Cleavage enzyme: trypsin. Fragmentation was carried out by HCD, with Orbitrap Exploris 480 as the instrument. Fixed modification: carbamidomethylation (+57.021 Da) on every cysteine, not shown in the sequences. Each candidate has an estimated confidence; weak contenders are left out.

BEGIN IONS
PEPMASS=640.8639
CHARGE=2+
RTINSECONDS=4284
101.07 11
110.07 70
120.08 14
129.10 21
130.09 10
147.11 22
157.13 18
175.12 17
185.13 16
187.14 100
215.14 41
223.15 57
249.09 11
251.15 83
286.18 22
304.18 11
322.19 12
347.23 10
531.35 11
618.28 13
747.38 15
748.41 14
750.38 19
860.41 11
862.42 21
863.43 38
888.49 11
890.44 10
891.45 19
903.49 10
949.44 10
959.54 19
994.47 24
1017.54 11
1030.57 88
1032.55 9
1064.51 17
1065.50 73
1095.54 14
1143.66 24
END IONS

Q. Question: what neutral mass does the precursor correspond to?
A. It is 1279.713 Da, since (m/z − 1.00728) × 2 gives that value.

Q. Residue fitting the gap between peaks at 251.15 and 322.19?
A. The gap equals 71.04 and corresponds to alanine (A), which has a residue mass of 71.04.

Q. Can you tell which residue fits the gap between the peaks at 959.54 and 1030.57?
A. gap=71.03; residue=alanine (A); residue mass=71.04

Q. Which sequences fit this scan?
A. HLAAEIDLATVK
Assignment confidence: almost certain
Other candidates: none in contention

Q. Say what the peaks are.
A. 110.07 immonium H; 129.10 y1-H2O+; 130.09 y1-NH3+; 147.11 y1+; 157.13 internal LA-CO; 185.13 internal LA; 223.15 a2+; 251.15 b2+; 286.18 internal LAT; 304.18 b3-H2O+; 322.19 b3+; 347.23 y3+; 531.35 y5+; 750.38 b7+; 959.54 y9+; 1017.54 b10-H2O+; 1030.57 y10+; 1143.66 y11+

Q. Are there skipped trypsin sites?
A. Zero missed sites.